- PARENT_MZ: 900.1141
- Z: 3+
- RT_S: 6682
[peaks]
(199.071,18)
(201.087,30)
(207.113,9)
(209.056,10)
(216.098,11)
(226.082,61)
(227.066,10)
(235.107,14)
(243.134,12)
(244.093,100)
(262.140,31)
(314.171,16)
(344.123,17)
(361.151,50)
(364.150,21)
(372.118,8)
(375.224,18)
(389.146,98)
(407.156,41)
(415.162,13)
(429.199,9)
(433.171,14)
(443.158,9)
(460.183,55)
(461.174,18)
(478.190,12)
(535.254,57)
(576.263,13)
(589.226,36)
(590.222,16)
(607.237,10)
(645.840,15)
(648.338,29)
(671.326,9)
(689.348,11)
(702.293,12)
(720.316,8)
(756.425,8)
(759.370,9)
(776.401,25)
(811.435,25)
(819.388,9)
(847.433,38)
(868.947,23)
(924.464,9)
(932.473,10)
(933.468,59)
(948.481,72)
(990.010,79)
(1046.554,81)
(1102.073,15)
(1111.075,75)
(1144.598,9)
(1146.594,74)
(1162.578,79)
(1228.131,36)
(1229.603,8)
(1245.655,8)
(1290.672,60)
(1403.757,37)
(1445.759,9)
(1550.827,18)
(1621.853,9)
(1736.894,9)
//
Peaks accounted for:
m/z 262.140: y2 +DK
m/z 375.224: y3 +I
m/z 535.254: y4 +C(cam)
m/z 648.338: y5 +I
m/z 776.401: y6 +Q
m/z 847.433: y7 +A
m/z 948.481: y8 +T
m/z 1162.578: y10 +N(deam)V
m/z 1290.672: y11 +K
m/z 645.840: y11++
m/z 1403.757: y12 +L
m/z 1550.827: y13 +F
m/z 1621.853: y14 +A
m/z 811.435: y14++
m/z 1736.894: y15 +D
m/z 868.947: y15++
m/z 933.468: y16++ +E
m/z 990.010: y17++ +L
m/z 1046.554: y18++ +L
m/z 1111.075: y19++ +E
m/z 1146.594: y20++ +A
m/z 1228.131: y21++ +Y
m/z 244.093: b2 +EN
m/z 407.156: b3 +Y
m/z 478.190: b4 +A
m/z 607.237: b5 +E
m/z 720.316: b6 +L
m/z 759.370: y6-NH3
m/z 924.464: y16-H2O++
m/z 1102.073: y19-H2O++
m/z 226.082: b2-H2O
m/z 227.066: b2-NH3
m/z 389.146: b3-H2O
m/z 460.183: b4-H2O
m/z 589.226: b5-H2O
m/z 216.098: a2
m/z 201.087: int. AE
m/z 207.113: int. YA-CO
m/z 235.107: int. YA
m/z 243.134: int. EL
m/z 314.171: int. AEL
m/z 364.150: int. YAE
m/z 429.199: int. LEDA
Candidate sequences: {"ENYAELLEDAFLKN(deam)VTAQIC(cam)IDK": 0.99}
Chemical formula: C119H188N28O41S
Calculated monoisotopic mass: 2697.3207 Da
Explained intensity: 85%
Order not fixed by the main ion series: E1-N2, N14-V15, D22-K23

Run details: The sample derives from Homo sapiens. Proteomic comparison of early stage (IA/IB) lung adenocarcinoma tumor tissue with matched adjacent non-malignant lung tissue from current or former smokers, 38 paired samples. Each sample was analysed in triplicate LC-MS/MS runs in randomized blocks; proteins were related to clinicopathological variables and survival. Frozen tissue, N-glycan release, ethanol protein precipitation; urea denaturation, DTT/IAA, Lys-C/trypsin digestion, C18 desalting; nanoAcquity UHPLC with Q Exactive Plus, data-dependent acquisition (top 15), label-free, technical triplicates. The sample was digested using trypsin. Fragmentation used: HCD.